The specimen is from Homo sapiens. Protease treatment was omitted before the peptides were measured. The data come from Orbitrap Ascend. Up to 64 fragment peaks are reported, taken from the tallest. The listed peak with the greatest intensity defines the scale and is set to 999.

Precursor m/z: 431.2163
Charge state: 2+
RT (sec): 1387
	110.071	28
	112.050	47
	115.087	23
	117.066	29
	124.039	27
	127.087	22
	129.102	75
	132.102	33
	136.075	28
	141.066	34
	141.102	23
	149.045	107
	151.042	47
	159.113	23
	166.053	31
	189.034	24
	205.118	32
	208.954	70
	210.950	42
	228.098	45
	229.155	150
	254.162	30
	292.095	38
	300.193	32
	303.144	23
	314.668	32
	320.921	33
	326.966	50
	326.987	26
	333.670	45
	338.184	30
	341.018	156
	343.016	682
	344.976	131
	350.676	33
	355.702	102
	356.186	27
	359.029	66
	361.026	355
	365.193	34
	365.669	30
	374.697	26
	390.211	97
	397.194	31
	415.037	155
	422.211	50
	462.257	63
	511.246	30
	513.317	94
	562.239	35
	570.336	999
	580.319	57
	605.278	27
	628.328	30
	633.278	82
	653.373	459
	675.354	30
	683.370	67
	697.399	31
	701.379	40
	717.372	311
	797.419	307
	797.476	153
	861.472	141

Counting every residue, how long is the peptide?
9 residues.

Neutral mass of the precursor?
The calculation (m/z − 1.00728) × 2 returns 860.418 Da.

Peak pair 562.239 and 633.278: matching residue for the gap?
gap=71.039; residue=alanine (A); residue mass=71.037

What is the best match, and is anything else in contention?
#1 SGM(ox)GGRAPL: secure

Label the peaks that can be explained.
- y(6), 570.336
- y(7)-CH4SO, 653.373
- y(7), 717.372
- y(2), 229.155
- y(5), 513.317
- b(7), 633.278
- p-H2O 2+, 422.211
- b(3)-CH4SO, 228.098
- b(3), 292.095
- b(6), 562.239
- y(7)-NH3 2+, 350.676
- y(1), 132.102
- y(3), 300.193
- b(8) 2+, 365.669
- a(2), 117.066

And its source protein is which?
RNA binding motif protein, X-linked-like-1 (RBMXL1, Q96E39), residues 175 to 183.

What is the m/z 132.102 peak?
You are looking at y(1) at m/z 132.102, which corresponds to the last residue (L), charge 1+.

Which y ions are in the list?
y1, y2, y3, y5, y6 and y7.

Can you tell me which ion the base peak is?
m/z 570.336, ion y(6), the last 6 residues (GGRAPL), charge 1+.